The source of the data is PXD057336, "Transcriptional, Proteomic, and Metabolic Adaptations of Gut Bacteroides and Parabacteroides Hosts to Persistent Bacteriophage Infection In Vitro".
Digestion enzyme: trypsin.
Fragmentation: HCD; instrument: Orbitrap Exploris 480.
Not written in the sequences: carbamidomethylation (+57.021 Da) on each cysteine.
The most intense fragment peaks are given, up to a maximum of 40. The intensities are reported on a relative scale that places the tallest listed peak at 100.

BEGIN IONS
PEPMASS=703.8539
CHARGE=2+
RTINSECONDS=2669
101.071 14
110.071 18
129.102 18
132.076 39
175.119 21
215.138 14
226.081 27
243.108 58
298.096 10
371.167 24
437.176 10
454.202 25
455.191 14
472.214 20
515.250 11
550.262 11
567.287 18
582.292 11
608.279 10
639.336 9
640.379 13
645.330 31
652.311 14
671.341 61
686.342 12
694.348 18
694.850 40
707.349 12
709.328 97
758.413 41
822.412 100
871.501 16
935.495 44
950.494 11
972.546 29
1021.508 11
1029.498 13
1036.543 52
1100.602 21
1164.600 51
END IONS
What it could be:
  NQQTILGTM[Oxidation]QTR	firm, 99%
Mass error: -3.6 ppm | Matched intensity: 72% | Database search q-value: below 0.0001 | Neutral mass: 1405.693 Da | Order not shown by the fragments: N1-Q2, T8-T11
Identified fragments:
y1: 175.12
y5: 652.31
y6: 709.33
y7: 822.41
y8: 935.50
y9: 1036.54
y10: 1164.60
b2: 243.11
b3: 371.17
b4: 472.21
y6-CH4SO: 645.33
y7-CH4SO: 758.41
y8-CH4SO: 871.50
y9-CH4SO: 972.55
y10-CH4SO: 1100.60
b2-NH3: 226.08
b4-H2O: 454.20
b4-NH3: 455.19
b5-H2O: 567.29
prec-H2O 2+: 694.85
TI internal: 215.14
immonium Q: 101.07